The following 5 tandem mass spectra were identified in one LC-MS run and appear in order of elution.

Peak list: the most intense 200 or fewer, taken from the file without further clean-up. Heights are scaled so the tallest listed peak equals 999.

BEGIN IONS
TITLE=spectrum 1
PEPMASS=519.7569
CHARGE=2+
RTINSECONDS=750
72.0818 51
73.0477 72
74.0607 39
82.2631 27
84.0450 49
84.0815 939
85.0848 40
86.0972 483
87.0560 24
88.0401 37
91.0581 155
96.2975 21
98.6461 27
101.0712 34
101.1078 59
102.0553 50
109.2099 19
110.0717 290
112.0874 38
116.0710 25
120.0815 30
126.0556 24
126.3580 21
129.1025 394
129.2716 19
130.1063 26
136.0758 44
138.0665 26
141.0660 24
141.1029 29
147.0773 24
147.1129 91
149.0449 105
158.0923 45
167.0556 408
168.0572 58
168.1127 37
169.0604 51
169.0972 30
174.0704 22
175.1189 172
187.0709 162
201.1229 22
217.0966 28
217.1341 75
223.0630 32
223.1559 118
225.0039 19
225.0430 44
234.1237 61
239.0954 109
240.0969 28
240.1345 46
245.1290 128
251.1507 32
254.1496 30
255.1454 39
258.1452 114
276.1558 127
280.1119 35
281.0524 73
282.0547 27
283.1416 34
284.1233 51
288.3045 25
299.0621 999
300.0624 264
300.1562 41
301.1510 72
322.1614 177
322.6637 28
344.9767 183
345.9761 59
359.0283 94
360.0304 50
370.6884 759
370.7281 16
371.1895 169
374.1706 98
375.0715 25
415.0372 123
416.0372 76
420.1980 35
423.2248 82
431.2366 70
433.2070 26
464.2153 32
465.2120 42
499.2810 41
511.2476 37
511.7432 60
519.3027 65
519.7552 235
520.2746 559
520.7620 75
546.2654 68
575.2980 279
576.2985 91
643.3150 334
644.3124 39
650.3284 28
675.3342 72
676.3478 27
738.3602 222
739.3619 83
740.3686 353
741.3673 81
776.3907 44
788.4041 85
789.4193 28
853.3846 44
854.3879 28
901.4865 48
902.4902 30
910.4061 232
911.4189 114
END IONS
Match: KGDYPTAMR
Assignment confidence: 90%
Mass error: +2.7 ppm
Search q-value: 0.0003
Peak assignments: y1 = 175.12, y5 = 575.30, y6 = 738.36, y7 = 853.38, y8 = 910.41, b3 = 301.15, b4 = 464.22, y1-NH3 = 158.09, b2-H2O = 168.11, b2-NH3 = 169.10, b3-H2O = 283.14, b3-NH3 = 284.12, a1 = 101.11, prec-NH3++ = 511.25, prec++ = 519.76, imm(T) = 74.06, imm(K-NH3) = 84.08, imm(D) = 88.04, imm(R-NH3) = 112.09, imm(Y) = 136.08, imm(K-NH3) iso1 = 85.08, y5 iso1 = 576.30, y6 iso1 = 739.36, y7 iso1 = 854.39

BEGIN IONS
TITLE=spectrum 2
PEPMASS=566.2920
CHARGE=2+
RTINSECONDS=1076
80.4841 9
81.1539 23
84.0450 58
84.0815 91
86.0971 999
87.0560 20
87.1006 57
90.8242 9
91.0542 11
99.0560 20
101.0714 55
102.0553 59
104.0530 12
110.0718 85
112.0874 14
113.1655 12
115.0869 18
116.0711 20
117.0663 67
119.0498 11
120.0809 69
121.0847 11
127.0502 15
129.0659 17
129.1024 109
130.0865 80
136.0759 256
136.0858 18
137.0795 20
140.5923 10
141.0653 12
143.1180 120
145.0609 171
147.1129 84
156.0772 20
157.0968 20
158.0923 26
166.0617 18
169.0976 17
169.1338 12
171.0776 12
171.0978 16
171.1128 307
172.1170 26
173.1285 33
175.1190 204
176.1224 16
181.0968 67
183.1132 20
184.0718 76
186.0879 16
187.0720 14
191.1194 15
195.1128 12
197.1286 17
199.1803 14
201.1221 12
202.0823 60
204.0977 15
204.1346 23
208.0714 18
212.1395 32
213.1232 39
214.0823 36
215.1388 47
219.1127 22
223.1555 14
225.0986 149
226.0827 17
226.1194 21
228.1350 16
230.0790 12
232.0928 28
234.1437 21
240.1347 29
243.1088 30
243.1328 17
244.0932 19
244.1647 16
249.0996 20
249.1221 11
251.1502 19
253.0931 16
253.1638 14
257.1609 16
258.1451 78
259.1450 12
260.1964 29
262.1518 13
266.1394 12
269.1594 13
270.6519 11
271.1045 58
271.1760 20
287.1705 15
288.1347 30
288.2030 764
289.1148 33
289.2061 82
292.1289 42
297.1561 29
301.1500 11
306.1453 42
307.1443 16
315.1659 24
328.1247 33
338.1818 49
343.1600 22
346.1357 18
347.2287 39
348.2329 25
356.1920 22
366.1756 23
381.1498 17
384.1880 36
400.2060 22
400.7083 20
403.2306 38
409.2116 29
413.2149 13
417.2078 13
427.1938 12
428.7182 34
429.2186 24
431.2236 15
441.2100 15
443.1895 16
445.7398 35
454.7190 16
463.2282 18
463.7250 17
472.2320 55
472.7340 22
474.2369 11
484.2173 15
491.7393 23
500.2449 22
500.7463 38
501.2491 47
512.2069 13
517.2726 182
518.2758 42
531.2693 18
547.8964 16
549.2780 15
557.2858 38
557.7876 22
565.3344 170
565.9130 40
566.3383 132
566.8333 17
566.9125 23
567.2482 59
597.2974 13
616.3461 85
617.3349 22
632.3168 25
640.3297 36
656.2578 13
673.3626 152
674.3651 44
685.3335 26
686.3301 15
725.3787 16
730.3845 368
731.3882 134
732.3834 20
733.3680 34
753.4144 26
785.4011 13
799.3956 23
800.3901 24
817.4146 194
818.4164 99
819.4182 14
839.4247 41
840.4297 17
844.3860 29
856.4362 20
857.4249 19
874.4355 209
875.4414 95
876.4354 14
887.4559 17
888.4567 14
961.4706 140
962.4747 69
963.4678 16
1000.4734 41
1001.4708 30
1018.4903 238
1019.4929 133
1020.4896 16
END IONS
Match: LGSGSGGVNDIR
Assignment confidence: 99%
Mass error: +1.3 ppm
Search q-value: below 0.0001
Peak assignments: y1 = 175.12, y2 = 288.20, y3 = 403.23, y4 = 517.27, y5 = 616.35, y6 = 673.36, y7 = 730.38, y8 = 817.41, y8++ = 409.21, y9 = 874.44, y10 = 961.47, y11 = 1018.49, b2 = 171.11, b3 = 258.15, b4 = 315.17, b10 = 844.39, y1-NH3 = 158.09, y2-NH3 = 271.18, y4-NH3 = 500.24, y8-NH3 = 800.39, y8-H2O++ = 400.21, y9-H2O++ = 428.72, y10-H2O++ = 472.23, y11-H2O = 1000.47, y11-H2O++ = 500.75, b3-H2O = 240.13, b4-H2O = 297.16, b5-H2O = 384.19, b6-H2O = 441.21, b8-H2O = 597.30, a2 = 143.12, a4 = 287.17, prec-H2O++ = 557.29, internal GS-CO = 117.07, internal GS-H2O = 127.05, internal GV-CO = 129.10, internal GS = 145.06, internal GV = 157.10, internal GSG-H2O = 184.07, internal GSG = 202.08, internal SGS-H2O = 214.08, internal ND = 230.08, internal SGS = 232.09, internal GSGS = 289.11, internal SGGV = 301.15, internal NDI = 343.16, imm(L/I) = 86.10, imm(N) = 87.06, imm(R-NH3) = 112.09, imm(L/I) iso1 = 87.10, b2 iso1 = 172.12, y1 iso1 = 176.12, y2 iso1 = 289.21, y8-H2O++ iso1 = 400.71, y9-H2O++ iso1 = 429.22, y10-H2O++ iso1 = 472.73, y11-H2O++ iso1 = 501.25, y4 iso1 = 518.28, prec-H2O++ iso1 = 557.79, y6 iso1 = 674.37, y7 iso1 = 731.39, y8 iso1 = 818.42, y8 iso2 = 819.42, y9 iso1 = 875.44, y10 iso1 = 962.47, y11-H2O iso1 = 1001.47, y11 iso1 = 1019.49, y11 iso2 = 1020.49

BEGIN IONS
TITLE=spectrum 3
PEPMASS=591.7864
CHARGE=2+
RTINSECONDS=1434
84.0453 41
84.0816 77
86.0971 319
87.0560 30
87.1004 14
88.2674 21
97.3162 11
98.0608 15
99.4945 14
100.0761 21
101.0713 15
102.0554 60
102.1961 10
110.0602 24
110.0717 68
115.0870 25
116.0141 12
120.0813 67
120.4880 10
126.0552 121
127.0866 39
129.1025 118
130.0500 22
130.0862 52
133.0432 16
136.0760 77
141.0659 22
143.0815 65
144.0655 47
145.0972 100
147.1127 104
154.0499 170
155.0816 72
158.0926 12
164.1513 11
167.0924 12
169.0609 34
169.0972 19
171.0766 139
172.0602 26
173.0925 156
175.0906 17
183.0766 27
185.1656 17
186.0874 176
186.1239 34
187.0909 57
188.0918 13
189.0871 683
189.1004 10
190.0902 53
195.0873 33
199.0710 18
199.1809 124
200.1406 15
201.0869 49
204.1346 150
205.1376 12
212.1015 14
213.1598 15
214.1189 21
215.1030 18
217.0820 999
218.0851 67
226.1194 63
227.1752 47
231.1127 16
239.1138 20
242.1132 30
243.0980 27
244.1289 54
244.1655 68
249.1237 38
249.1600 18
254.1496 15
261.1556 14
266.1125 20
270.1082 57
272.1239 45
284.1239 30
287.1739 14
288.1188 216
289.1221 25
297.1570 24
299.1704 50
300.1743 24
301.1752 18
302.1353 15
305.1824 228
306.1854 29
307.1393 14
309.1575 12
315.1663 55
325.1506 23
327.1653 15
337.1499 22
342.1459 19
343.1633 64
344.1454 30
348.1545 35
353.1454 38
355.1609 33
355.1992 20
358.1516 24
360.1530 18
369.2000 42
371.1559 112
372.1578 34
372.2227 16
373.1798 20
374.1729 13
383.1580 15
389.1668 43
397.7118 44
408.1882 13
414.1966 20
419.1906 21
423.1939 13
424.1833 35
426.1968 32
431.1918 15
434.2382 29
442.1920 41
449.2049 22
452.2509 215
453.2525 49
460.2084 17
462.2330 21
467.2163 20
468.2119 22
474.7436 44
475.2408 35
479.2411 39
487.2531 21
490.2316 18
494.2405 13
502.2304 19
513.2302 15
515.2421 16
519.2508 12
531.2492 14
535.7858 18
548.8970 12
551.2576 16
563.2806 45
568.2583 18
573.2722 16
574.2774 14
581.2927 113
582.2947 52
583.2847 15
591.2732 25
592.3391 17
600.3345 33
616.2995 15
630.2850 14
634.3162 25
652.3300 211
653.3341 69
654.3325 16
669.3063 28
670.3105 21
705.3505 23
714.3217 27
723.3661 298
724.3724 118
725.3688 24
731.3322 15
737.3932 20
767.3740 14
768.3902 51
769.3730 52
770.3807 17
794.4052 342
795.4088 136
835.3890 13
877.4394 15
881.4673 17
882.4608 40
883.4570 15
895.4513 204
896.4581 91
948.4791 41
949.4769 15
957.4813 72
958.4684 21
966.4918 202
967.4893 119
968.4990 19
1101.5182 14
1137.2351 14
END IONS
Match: SEATAAAEFTGK
Assignment confidence: 99%
Mass error: +1.5 ppm
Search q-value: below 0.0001
Peak assignments: y1 = 147.11, y2 = 204.13, y3 = 305.18, y4 = 452.25, y5 = 581.29, y6 = 652.33, y7 = 723.37, y8 = 794.41, y9 = 895.45, y10 = 966.49, b2 = 217.08, b3 = 288.12, b4 = 389.17, b5 = 460.21, y1-H2O = 129.10, y1-NH3 = 130.09, y2-H2O = 186.12, y3-H2O = 287.17, y4-H2O = 434.24, y5-H2O = 563.28, y6-H2O = 634.32, y7-H2O = 705.35, y9-H2O = 877.44, y10-H2O = 948.48, y10-H2O++ = 474.74, b2-H2O = 199.07, b3-H2O = 270.11, b4-H2O = 371.16, b5-H2O = 442.19, b6-H2O = 513.23, a2 = 189.09, internal AA-CO = 115.09, internal AA = 143.08, internal AT-CO = 145.10, internal AT-H2O = 155.08, internal AT = 173.09, internal EA-H2O = 183.08, internal EA = 201.09, internal AAA = 214.12, internal ATA-H2O = 226.12, internal FT-H2O = 231.11, internal ATA = 244.13, internal FT = 249.12, internal AAE = 272.12, internal EAT-H2O = 284.12, internal EAT = 302.14, internal ATAA = 315.17, internal AAAE = 343.16, internal AEF = 348.15, internal AAEF = 419.19, internal AEFT = 449.20, imm(E-H2O) = 84.05, imm(K-NH3) = 84.08, imm(E) = 102.06, imm(F) = 120.08, a2 iso1 = 190.09, y2 iso1 = 205.14, b2 iso1 = 218.09, b3 iso1 = 289.12, y3 iso1 = 306.19, b4-H2O iso1 = 372.16, y4 iso1 = 453.25, y10-H2O++ iso1 = 475.24, y5 iso1 = 582.29, y6 iso1 = 653.33, y6 iso2 = 654.33, y7 iso1 = 724.37, y8 iso1 = 795.41, y9 iso1 = 896.46, y10-H2O iso1 = 949.48, y10 iso1 = 967.49, y10 iso2 = 968.50

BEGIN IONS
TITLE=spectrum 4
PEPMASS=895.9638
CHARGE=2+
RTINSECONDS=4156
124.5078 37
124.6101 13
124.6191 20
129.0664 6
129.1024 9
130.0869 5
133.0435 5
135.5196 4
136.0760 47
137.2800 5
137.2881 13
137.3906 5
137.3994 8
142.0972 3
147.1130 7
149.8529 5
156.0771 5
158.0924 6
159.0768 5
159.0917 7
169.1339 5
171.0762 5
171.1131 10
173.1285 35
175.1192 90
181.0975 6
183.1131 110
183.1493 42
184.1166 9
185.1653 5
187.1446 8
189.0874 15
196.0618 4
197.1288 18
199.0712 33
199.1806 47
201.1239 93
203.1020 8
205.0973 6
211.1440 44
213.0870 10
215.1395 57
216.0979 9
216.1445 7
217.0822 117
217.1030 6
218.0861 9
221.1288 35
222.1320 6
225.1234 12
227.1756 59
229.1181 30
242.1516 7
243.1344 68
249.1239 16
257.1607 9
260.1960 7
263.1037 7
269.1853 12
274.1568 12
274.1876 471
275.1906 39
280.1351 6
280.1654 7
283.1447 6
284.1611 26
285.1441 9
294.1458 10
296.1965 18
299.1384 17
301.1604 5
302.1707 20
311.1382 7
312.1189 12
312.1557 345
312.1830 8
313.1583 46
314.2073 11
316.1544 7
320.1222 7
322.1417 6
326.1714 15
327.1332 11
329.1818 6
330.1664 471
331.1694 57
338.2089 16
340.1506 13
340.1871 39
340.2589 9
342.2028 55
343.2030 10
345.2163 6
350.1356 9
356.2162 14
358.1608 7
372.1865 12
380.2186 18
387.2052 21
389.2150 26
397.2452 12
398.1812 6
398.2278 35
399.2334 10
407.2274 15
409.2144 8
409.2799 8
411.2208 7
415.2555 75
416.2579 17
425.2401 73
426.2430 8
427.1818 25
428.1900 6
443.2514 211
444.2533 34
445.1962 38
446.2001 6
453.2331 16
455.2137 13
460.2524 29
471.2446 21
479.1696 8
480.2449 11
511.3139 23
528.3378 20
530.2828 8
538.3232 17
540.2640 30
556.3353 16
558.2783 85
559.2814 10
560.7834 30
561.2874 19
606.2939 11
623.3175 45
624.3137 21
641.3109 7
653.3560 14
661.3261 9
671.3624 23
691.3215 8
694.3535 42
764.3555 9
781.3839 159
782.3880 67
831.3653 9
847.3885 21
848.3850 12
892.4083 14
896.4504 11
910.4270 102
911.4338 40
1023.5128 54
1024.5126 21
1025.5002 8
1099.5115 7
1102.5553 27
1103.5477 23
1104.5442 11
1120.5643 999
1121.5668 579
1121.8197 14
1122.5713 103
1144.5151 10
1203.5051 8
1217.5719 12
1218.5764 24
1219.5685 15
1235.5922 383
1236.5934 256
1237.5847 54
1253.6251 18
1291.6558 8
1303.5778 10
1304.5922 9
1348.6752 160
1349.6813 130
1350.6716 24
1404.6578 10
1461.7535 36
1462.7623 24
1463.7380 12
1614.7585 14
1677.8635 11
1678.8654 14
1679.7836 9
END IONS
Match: ISELLDPLESAYADVR
Assignment confidence: 99%
Mass error: +1.8 ppm
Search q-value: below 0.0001
Peak assignments: y1 = 175.12, y2 = 274.19, y3 = 389.22, y4 = 460.25, y5 = 623.32, y6 = 694.35, y7 = 781.38, y8 = 910.43, y9 = 1023.51, y10 = 1120.56, y10++ = 560.78, y11 = 1235.59, y12 = 1348.68, y13 = 1461.75, b2 = 201.12, b3 = 330.17, b4 = 443.25, b5 = 556.34, b6 = 671.36, y1-NH3 = 158.09, y2-NH3 = 257.16, y3-NH3 = 372.19, y5-NH3 = 606.29, y7-NH3 = 764.36, y10-H2O = 1102.56, y11-H2O = 1217.57, y11-NH3 = 1218.58, b2-H2O = 183.11, b3-H2O = 312.16, b4-H2O = 425.24, b5-H2O = 538.32, b6-H2O = 653.36, a2 = 173.13, a3 = 302.17, a4 = 415.26, a5 = 528.34, internal SA = 159.08, internal PL-CO = 183.15, internal SE-CO = 189.09, internal SE-H2O = 199.07, internal LL-CO = 199.18, internal PL = 211.14, internal DP = 213.09, internal EL-CO = 215.14, internal SE = 217.08, internal EL-H2O = 225.12, internal LL = 227.18, internal LD = 229.12, internal EL = 243.13, internal SAY = 322.14, internal LDP = 326.17, internal ELL-H2O = 338.21, internal PLE = 340.19, internal LLD = 342.20, internal YAD = 350.14, internal ELL = 356.22, internal DPLE = 455.21, internal ELLD = 471.24, imm(Y) = 136.08, b2-H2O iso1 = 184.12, internal EL-CO iso1 = 216.14, internal SE iso1 = 218.09, y2 iso1 = 275.19, b3-H2O iso1 = 313.16, b3 iso1 = 331.17, internal LLD iso1 = 343.20, a4 iso1 = 416.26, b4-H2O iso1 = 426.24, b4 iso1 = 444.25, y10++ iso1 = 561.29, y7 iso1 = 782.39, y8 iso1 = 911.43, y9 iso1 = 1024.51, y10 iso1 = 1121.57, y10 iso2 = 1122.57, y11 iso1 = 1236.59, y12 iso1 = 1349.68, y13 iso1 = 1462.76

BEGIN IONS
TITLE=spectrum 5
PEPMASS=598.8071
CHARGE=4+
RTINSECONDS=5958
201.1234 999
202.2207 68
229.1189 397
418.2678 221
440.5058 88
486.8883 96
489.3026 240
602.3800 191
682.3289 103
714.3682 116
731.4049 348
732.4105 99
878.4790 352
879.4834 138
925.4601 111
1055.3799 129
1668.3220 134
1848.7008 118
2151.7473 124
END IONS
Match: DLLATMHQIENTFFNQASAIK
Assignment confidence: 90%
Mass error: +4.2 ppm
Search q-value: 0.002
Peak assignments: y4 = 418.27, y5 = 489.30, y7 = 731.40, y8 = 878.48, b2 = 229.12, a2 = 201.12, y7 iso1 = 732.41, y8 iso1 = 879.48

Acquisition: The peptides result from digestion with trypsin. Fragmentation: HCD.